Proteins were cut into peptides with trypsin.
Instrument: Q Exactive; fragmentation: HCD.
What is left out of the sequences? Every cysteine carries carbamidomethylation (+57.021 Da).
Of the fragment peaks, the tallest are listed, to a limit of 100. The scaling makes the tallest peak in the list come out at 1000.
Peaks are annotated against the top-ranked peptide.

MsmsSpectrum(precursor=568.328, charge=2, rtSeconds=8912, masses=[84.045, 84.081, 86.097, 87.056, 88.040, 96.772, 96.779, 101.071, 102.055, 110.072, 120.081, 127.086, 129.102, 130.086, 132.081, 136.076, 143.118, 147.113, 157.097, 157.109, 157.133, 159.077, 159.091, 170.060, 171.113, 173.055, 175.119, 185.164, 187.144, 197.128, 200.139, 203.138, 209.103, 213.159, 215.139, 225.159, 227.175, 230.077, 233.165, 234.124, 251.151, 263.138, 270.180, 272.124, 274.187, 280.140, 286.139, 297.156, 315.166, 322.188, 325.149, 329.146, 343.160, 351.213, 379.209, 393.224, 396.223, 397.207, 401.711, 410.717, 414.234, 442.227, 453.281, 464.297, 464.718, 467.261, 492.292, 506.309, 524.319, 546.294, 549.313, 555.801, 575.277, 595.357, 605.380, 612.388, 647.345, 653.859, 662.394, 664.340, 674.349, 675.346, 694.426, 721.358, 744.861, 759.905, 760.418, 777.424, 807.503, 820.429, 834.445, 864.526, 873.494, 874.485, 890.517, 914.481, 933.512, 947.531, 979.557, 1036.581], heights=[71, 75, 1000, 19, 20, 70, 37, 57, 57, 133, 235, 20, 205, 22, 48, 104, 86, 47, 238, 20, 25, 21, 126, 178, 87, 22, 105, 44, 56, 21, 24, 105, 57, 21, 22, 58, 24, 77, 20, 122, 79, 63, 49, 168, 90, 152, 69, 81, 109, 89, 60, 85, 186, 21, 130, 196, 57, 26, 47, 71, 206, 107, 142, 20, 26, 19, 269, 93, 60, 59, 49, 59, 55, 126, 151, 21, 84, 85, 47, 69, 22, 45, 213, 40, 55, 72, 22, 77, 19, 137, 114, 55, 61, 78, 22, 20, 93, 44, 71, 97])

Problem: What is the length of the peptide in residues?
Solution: 12 residues long.

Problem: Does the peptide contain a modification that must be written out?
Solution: Negative.

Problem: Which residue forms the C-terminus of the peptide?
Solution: Alanine, i.e. A.

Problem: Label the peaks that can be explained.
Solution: 203.138 y2; 453.281 y4; 524.319 y5; 595.357 y6; 694.426 y7; 807.503 y8; 864.526 y9; 979.557 y10; 1036.581 y11; 157.097 b2; 272.124 b3; 329.146 b4; 442.227 b5; 820.429 b9; 410.717 b9²⁺; 933.512 b10; 467.261 b10²⁺; 401.711 b9-H2O²⁺; 129.102 a2; 414.234 a5; 230.077 internal GDG; 270.180 internal GLV; 280.140 internal AAH; 286.139 internal DGL; 322.188 internal AHI; 343.160 internal GDGL; 379.209 internal VAAH; 393.224 internal AAHI; 86.097 immonium L/I; 88.040 immonium D; 110.072 immonium H

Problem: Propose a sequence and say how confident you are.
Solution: VGDGLVAAHIIA (firm)

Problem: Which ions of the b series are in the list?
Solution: b2, b3, b4, b5, b9 and b10.

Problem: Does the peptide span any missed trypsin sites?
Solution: There are none.